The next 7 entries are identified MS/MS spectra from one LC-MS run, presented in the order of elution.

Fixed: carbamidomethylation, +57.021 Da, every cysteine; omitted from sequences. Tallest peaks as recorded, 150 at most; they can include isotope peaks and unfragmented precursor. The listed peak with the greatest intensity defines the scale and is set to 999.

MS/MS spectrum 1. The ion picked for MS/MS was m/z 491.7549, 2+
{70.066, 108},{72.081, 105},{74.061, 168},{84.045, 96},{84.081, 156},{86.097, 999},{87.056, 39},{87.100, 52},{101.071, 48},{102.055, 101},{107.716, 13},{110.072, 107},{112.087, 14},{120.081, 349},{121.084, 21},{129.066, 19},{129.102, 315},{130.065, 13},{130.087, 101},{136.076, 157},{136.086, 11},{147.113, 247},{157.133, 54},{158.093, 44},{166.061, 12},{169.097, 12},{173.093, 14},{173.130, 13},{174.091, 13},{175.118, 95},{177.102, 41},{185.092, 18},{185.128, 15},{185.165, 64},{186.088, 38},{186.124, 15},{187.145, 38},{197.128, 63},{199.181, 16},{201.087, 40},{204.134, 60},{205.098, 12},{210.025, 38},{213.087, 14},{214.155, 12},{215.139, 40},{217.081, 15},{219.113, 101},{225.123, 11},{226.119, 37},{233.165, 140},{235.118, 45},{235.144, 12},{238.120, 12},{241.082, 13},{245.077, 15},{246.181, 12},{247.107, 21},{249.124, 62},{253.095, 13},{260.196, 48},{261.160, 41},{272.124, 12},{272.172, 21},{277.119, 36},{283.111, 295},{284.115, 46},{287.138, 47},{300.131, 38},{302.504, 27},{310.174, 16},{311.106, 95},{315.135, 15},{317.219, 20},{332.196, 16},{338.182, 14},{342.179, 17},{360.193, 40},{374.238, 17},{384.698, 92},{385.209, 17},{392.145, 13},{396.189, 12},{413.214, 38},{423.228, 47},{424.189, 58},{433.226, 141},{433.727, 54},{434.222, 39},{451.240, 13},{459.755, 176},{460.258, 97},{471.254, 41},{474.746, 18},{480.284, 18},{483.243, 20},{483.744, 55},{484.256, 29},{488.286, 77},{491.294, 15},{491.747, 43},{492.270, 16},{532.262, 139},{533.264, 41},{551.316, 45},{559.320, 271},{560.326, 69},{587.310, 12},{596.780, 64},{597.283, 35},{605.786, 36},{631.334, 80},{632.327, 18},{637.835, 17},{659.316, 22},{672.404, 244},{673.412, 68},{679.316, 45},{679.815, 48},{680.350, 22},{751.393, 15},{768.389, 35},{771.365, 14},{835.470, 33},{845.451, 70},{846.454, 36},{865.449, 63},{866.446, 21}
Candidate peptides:
1. M(+15.99)YLANNLK [near certain]
Monoisotopic mass: 981.4954 Da
Bonds covered: 7 of 7
Peak labels:
86.097,L/I immonium
129.102,y1-H2O+
283.111,a2+
559.320,y5+
147.113,y1+
672.404,y6+
459.755,prec-CH4SO++
136.076,Y immonium
84.081,K-NH3 immonium
130.087,y1-NH3+
460.258,prec-CH4SO++ iso1
311.106,b2+
488.286,y4+
560.326,y5+ iso1
673.412,y6+ iso1
424.189,b3+
87.100,L/I immonium iso1
260.196,y2+
284.115,a2+ iso1
471.254,y4-NH3+
360.193,b3-CH4SO+
87.056,N immonium
413.214,internal LANN
300.131,internal ANN
835.470,y7+
659.316,b6-CH4SO+
247.107,b2-CH4SO+
483.243,prec-NH3++
374.238,y3+
342.179,internal NNL

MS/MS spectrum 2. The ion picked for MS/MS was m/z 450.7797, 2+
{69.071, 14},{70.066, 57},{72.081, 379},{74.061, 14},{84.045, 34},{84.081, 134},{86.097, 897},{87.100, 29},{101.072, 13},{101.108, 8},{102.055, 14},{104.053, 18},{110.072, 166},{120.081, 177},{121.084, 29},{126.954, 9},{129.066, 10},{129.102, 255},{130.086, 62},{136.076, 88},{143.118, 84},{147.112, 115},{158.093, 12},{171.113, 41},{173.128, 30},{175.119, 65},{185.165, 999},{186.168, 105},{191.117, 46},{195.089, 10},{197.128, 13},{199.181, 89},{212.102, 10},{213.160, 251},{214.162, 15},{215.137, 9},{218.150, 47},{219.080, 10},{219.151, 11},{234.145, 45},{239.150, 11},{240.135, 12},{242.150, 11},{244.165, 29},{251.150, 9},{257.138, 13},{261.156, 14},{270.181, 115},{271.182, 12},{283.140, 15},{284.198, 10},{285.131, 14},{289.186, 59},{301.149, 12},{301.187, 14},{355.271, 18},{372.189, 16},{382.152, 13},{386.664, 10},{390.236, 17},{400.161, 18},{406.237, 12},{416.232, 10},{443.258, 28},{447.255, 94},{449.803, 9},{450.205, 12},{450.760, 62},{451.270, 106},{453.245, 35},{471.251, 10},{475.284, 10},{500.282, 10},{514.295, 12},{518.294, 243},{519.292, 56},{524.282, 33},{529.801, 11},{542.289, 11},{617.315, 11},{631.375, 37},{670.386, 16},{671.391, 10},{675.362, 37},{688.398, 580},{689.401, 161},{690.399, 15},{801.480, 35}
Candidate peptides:
1. VIGIAGTAAK [near certain]
Monoisotopic mass: 899.5440 Da
Bonds covered: 9 of 9
Species: Nasonia vitripennis
Peak labels:
185.165,a2+
86.097,L/I immonium
688.398,y8+
72.081,V immonium
129.102,y1-H2O+
213.160,b2+
518.294,y6+
689.401,y8+ iso1
84.081,K-NH3 immonium
147.112,y1+
270.181,b3+
186.168,a2+ iso1
447.255,y5+
143.118,internal IG-CO
130.086,y1-NH3+
289.186,y3+
519.292,y6+ iso1
218.150,y2+
171.113,internal IG
631.375,y7+
801.480,y9+
87.100,L/I immonium iso1
390.236,y4+
670.386,y8-H2O+
690.399,y8+ iso2
214.162,b2+ iso1
74.061,T immonium
101.072,internal AG-CO
271.182,b3+ iso1
301.149,internal AGTA
242.150,internal GIA
219.151,y2+ iso1
284.198,internal IGI
129.066,internal AG
671.391,y8-H2O+ iso1
500.282,y6-H2O+
101.108,K immonium

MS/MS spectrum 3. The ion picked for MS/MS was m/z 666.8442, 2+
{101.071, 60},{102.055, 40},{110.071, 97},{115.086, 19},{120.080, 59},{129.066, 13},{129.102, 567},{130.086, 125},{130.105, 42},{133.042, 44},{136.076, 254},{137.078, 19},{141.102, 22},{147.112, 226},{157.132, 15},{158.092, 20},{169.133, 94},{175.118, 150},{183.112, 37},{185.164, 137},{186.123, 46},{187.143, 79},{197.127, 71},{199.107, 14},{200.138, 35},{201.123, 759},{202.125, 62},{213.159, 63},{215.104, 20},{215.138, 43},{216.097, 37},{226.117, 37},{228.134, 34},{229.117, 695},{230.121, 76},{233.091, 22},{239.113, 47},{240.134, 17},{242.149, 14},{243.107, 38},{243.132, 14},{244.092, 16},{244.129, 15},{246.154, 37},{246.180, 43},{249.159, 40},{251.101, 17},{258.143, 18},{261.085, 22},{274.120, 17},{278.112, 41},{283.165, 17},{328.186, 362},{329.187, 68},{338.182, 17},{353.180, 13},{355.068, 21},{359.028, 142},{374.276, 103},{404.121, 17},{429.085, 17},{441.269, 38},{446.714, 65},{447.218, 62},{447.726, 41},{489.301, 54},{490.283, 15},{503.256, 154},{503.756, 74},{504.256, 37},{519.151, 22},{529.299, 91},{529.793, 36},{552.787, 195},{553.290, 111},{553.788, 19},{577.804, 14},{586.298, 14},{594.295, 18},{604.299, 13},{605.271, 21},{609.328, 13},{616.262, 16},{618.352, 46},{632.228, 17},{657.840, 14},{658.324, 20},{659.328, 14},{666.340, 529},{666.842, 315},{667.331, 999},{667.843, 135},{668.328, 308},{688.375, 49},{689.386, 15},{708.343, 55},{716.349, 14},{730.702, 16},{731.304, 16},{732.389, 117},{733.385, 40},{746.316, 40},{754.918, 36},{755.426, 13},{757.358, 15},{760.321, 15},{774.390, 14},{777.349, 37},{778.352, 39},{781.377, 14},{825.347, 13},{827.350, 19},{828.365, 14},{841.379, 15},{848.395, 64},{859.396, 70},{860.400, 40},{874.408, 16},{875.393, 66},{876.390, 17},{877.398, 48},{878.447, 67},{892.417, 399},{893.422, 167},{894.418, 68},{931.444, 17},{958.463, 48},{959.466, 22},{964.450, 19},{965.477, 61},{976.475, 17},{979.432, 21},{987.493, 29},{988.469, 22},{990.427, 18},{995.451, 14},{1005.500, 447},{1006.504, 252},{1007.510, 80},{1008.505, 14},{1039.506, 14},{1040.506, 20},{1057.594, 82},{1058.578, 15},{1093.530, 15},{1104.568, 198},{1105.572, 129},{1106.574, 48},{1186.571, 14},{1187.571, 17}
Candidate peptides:
1. DIVLCNEDKVK [near certain]
Monoisotopic mass: 1331.6755 Da
Bonds covered: 9 of 10
Peak labels:
201.123,a2+
229.117,b2+
129.102,y1-H2O+
1005.500,y8+
892.417,y7+
328.186,b3+
666.842,prec++
1006.504,y8+ iso1
147.112,y1+
1104.568,y9+
552.787,y9++
893.422,y7+ iso1
503.256,y8++
185.164,internal IV-CO
1105.572,y9+ iso1
130.086,y1-NH3+
732.389,y6+
553.290,y9++ iso1
374.276,y3+
1007.510,y8+ iso2
230.121,b2+ iso1
503.756,y8++ iso1
894.418,y7+ iso2
329.187,b3+ iso1
875.393,y7-NH3+
446.714,y7++
213.159,internal IV
447.218,y7++ iso1
202.125,a2+ iso1
489.301,y4+
1106.574,y9+ iso2
133.042,C(cam) immonium
246.180,y2+
130.105,y1-H2O+ iso1
102.055,E immonium
441.269,b4+
504.256,y8++ iso2
216.097,internal NE-CO
987.493,y8-H2O+
519.151,internal CNED
988.469,y8-NH3+
658.324,prec-NH3++
553.788,y9++ iso2
876.390,y7-NH3+ iso1
274.120,internal LC
404.121,internal CNE
1187.571,b10+ iso1
244.092,internal NE
874.408,y7-H2O+
244.129,internal DK
657.840,prec-H2O++
1186.571,b10+
609.328,y10++

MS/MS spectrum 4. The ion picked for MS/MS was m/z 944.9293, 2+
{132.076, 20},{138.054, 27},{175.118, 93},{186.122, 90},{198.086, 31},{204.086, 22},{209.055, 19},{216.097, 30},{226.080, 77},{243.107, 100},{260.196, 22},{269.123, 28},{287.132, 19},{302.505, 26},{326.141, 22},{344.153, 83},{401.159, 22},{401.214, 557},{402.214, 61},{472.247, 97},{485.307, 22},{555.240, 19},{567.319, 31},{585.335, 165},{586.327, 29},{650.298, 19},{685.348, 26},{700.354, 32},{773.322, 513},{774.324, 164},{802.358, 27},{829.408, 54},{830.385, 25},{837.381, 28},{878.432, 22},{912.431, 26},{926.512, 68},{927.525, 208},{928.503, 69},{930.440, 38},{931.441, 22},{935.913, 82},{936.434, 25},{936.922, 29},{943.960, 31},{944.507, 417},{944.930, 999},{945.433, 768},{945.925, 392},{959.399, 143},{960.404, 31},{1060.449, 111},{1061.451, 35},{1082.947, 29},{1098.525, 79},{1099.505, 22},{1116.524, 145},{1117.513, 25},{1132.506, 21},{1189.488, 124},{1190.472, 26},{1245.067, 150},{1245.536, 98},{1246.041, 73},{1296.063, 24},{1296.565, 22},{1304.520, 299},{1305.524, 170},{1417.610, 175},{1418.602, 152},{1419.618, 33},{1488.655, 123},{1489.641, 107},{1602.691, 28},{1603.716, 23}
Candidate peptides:
1. AGSAGKIDETWPCDPER [near certain]
Monoisotopic mass: 1887.8421 Da
Bonds covered: 11 of 16
Species: Nasonia vitripennis
Peak labels:
944.930,prec++
945.433,prec++ iso1
401.214,y3+
773.322,y6+
1304.520,y10+
1417.610,y11+
1305.524,y10+ iso1
585.335,b7+
774.324,y6+ iso1
1418.602,y11+ iso1
1116.524,b11+
959.399,y7+
1189.488,y9+
1488.655,b14+
1060.449,y8+
472.247,b6+
175.118,y1+
186.122,internal GK
344.153,b5+
935.913,prec-H2O++
1098.525,b11-H2O+
402.214,y3+ iso1
829.408,b9+
930.440,b10+
1061.451,y8+ iso1
700.354,b8+
567.319,b7-H2O+
198.086,b3-H2O+
960.404,y7+ iso1
216.097,b3+
269.123,b4-H2O+
1602.691,y13+
837.381,y14++
912.431,b10-H2O+
326.141,b5-H2O+
931.441,b10+ iso1
1099.505,b11-NH3+
287.132,b4+

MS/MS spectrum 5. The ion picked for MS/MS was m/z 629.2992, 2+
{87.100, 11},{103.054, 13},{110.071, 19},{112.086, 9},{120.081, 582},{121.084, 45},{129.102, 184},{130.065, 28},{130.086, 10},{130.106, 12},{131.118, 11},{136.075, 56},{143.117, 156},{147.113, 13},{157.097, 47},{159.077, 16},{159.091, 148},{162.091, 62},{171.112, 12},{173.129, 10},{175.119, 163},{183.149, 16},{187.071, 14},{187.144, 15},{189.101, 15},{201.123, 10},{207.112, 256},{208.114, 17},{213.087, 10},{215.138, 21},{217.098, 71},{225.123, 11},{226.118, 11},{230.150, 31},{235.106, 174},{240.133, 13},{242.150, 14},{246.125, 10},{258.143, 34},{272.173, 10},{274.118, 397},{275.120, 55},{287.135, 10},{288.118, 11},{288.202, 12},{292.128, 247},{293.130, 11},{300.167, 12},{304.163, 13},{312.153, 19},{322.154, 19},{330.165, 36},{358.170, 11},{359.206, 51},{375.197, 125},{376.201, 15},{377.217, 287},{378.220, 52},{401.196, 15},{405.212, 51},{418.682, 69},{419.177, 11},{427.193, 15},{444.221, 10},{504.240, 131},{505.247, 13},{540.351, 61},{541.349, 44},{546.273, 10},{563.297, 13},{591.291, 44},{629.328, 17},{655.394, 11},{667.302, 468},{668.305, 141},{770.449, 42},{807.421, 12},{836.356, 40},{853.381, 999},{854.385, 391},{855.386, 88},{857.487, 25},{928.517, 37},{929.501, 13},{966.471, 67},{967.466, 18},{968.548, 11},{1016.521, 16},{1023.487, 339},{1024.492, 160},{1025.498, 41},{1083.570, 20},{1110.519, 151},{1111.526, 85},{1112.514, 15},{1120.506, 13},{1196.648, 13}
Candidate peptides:
1. FSGIWYEAER [near certain]
Monoisotopic mass: 1256.5826 Da
Bonds covered: 9 of 9
Peak labels:
853.381,y6+
120.081,F immonium
667.302,y5+
274.118,b3-H2O+
854.385,y6+ iso1
1023.487,y8+
377.217,a4+
207.112,a2+
292.128,b3+
235.106,b2+
175.119,y1+
1024.492,y8+ iso1
143.117,internal GI-CO
1110.519,y9+
159.091,W immonium
668.305,y5+ iso1
504.240,y4+
375.197,y3+
855.386,y6+ iso2
1111.526,y9+ iso1
217.098,b2-H2O+
418.682,y6-NH3++
966.471,y7+
136.075,Y immonium
275.120,b3-H2O+ iso1
378.220,a4+ iso1
405.212,b4+
121.084,F immonium iso1
591.291,b5+
1025.498,y8+ iso2
836.356,y6-NH3+
258.143,internal SGI
967.466,y7+ iso1
208.114,a2+ iso1
376.201,y3+ iso1
427.193,y6++
505.247,y4+ iso1
240.133,internal SGI-H2O
304.163,y2+
563.297,a5+
171.112,internal GI
358.170,y3-NH3+
293.130,b3+ iso1
444.221,internal SGIW
287.135,y2-NH3+
112.086,R-NH3 immonium

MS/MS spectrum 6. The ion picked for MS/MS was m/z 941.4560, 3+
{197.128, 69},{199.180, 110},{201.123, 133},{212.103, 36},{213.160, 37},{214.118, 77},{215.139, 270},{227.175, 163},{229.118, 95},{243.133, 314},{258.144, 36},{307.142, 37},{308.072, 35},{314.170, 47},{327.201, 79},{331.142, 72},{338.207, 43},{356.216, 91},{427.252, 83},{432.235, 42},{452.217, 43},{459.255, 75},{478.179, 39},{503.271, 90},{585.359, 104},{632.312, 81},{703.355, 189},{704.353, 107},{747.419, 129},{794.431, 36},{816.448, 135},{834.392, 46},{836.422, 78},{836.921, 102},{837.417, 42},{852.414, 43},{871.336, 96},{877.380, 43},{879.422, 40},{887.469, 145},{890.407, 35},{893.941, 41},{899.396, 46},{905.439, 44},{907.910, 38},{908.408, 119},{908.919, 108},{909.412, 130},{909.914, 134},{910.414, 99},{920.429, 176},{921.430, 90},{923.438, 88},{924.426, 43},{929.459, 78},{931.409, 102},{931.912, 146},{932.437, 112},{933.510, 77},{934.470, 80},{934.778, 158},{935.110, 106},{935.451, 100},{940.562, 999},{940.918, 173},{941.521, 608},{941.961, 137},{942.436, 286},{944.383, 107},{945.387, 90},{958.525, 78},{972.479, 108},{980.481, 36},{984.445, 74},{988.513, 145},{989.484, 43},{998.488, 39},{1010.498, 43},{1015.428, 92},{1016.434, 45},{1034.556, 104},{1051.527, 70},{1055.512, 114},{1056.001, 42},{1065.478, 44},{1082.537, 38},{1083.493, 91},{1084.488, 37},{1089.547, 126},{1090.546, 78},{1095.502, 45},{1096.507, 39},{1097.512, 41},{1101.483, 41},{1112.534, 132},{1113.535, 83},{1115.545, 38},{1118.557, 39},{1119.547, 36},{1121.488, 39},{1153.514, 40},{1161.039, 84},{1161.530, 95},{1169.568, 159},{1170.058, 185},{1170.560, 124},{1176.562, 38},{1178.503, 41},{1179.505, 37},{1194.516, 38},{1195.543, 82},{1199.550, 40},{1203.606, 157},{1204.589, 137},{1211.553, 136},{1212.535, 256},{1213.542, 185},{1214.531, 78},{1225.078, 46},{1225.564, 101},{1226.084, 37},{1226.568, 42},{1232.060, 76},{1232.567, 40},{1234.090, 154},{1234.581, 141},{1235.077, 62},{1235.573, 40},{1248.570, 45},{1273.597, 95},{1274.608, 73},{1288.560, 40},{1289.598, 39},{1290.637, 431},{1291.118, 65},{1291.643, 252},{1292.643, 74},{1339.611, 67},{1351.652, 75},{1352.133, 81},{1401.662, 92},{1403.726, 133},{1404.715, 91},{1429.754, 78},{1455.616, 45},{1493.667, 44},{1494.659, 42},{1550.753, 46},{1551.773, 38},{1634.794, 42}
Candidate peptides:
1. ELLENNSNVDEILKQYSSENVEQK [very likely]
Monoisotopic mass: 2821.3618 Da
Bonds covered: 9 of 23
Species: Nasonia vitripennis
Peak labels:
1290.637,y22++
243.133,b2+
215.139,a2+
920.429,y8+
1169.568,y20++
1234.090,y21++
1211.553,y10+
1112.534,y19++
1055.512,y18++
1225.564,y21-NH3++
1083.493,y9+
356.216,b3+
921.430,y8+ iso1
1161.039,y20-NH3++
1225.078,y21-H2O++
905.439,y15++
1065.478,y9-H2O+
338.207,b3-H2O+
1194.516,y10-NH3+
1084.488,y9+ iso1
258.144,y2-NH3+

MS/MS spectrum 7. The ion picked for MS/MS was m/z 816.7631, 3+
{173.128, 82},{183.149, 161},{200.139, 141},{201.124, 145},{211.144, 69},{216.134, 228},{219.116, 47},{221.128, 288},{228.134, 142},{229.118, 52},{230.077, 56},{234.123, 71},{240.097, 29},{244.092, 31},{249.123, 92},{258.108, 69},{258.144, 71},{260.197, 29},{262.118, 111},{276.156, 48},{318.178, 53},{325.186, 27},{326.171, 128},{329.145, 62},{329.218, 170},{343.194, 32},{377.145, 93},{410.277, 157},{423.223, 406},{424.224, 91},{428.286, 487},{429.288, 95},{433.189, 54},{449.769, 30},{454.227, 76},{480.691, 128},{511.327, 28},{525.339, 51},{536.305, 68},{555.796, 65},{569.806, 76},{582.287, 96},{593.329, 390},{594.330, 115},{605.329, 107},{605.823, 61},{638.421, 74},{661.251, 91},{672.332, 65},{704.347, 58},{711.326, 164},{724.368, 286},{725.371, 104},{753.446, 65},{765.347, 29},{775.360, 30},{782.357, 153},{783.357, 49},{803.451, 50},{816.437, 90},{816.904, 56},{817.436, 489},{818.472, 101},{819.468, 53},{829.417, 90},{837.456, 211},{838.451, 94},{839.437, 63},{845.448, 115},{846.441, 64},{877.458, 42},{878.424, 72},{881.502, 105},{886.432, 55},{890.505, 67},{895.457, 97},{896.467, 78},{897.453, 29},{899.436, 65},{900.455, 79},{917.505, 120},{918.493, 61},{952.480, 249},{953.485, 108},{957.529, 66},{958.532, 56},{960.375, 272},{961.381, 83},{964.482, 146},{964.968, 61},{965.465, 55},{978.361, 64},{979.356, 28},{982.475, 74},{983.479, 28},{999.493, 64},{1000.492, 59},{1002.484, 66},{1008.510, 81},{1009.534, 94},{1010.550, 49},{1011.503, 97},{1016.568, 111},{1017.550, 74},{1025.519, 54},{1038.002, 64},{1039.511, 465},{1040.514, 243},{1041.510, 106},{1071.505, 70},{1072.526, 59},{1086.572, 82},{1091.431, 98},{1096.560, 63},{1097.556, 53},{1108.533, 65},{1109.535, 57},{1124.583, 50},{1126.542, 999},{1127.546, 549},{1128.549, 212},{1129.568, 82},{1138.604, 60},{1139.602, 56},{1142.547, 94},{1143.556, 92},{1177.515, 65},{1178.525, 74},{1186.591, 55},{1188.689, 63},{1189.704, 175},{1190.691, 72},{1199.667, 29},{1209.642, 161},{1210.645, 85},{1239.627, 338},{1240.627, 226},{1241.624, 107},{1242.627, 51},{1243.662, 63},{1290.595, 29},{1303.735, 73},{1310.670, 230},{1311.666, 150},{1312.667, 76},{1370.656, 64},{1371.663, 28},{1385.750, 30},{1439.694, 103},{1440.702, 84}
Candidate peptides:
1. ISKVPIDQQEALSSDLMGIFEK [near certain]
Monoisotopic mass: 2447.2618 Da
Bonds covered: 19 of 21
Peak labels:
1126.542,y10+
1127.546,y10+ iso1
428.286,b4+
1039.511,y9+
423.223,y3+
593.329,y5+
1239.627,y11+
724.368,y6+
952.480,y8+
1040.514,y9+ iso1
1310.670,y12+
216.134,internal SK
1240.627,y11+ iso1
1128.549,y10+ iso2
837.456,y7+
329.218,b3+
711.326,internal PIDQQE
183.149,internal PI-CO
1209.642,b11+
410.277,b4-H2O+
1311.666,y12+ iso1
201.124,b2+
326.171,internal PID
594.330,y5+ iso1
953.485,y8+ iso1
605.329,b11++
1241.624,y11+ iso2
1041.510,y9+ iso2
881.502,b8+
725.371,y6+ iso1
1439.694,y13+
582.287,internal PIDQQ
429.288,b4+ iso1
424.224,y3+ iso1
1210.645,b11+ iso1
1440.702,y13+ iso1
173.128,a2+
454.227,internal PIDQ
569.806,b10++
1312.667,y12+ iso2
638.421,b6+
258.144,y2-H2O+
258.108,internal QE
211.144,internal PI
536.305,y4+
1002.484,y18-NH3++
1108.533,y10-H2O+
753.446,b7+
329.145,internal QEA
1138.604,b10+
1109.535,y10-H2O+ iso1
1139.602,b10+ iso1
318.178,internal GIF
229.118,internal ID
525.339,b5+
1242.627,y11+ iso3
1124.583,y20++
276.156,y2+
244.092,internal DQ
240.097,internal QE-H2O

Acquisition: The sample was prepared from Nasonia vitripennis. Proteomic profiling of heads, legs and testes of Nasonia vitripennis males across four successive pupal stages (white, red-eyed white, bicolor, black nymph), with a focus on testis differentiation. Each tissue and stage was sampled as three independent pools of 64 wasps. The protease used was trypsin. Run on Q Exactive HF.